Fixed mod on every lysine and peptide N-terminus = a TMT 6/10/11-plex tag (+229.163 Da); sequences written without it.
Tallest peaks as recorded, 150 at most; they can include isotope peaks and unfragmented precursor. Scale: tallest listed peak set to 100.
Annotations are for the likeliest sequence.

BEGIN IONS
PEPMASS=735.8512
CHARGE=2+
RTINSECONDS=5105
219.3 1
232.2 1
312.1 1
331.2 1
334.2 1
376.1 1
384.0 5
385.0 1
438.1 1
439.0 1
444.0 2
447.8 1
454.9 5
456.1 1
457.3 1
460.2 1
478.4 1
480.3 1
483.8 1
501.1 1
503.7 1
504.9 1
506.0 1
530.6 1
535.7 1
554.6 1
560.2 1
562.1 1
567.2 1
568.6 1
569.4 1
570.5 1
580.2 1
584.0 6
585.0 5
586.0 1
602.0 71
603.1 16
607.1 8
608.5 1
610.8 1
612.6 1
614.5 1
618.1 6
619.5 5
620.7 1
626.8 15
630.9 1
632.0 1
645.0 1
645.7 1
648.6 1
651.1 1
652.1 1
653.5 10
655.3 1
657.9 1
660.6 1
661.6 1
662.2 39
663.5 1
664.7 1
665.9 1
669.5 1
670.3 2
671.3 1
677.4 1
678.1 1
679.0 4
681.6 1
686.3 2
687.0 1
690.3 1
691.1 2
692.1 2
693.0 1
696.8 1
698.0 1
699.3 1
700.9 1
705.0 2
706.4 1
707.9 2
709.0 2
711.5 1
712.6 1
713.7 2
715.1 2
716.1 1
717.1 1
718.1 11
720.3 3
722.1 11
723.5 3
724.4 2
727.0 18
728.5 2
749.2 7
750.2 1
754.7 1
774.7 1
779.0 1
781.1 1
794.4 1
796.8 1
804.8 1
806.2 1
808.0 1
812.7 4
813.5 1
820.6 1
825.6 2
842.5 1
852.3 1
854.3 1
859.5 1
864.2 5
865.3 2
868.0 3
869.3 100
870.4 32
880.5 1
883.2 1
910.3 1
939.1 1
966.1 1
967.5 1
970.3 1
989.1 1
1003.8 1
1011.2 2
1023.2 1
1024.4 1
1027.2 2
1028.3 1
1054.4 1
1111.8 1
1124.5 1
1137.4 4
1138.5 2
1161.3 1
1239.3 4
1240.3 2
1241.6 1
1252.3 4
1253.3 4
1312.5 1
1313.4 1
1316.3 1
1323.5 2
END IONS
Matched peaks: 602.0 y6+; 749.2 y7+ +F; 864.2 y8+ +D; 607.1 b3+ +TLY; 722.1 b4+ +D; 869.3 b5+ +F; 1137.4 b8+ +PGN; 1252.3 b9+ +D; 584.0 y6-H2O+; 603.1 y6+ 13C; 750.2 y7+ 13C; 865.3 y8+ 13C; 870.4 b5+ 13C; 1138.5 b8+ 13C; 1253.3 b9+ 13C
Proposed peptides: {"TLYDFPGNDAE": "99%"}
Modified residues: only the fixed ones; Elemental formula: C63[13C]4H96N13[15N]O23; Explained intensity: 50%; Backbone bonds with an ion: 5 of 10; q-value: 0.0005; Species: Homo sapiens; Measured neutral mass: 1469.688 Da; Termini: one end was not made by the enzyme; Order not fixed by the main ion series: T1-Y3, P6-N8, A10-E11

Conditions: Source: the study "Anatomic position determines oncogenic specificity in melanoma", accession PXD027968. organism=Homo sapiens. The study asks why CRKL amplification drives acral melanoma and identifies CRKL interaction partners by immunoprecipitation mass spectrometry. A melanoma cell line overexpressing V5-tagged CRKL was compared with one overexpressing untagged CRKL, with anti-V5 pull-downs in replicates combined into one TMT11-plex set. Sample conditions: strain: WM3918; material: melanoma cells; genotype: CRKL overexpression; extract: anti-V5 immunoprecipitation; multiplexed groups: V5-tagged CRKL bait (6 replicates) and untagged CRKL control (5 replicates). Proteins were digested with trypsin. How were the spectra acquired? On Orbitrap Fusion Lumos, using CID. MS2 resolution: low (0.5 m/z tolerance).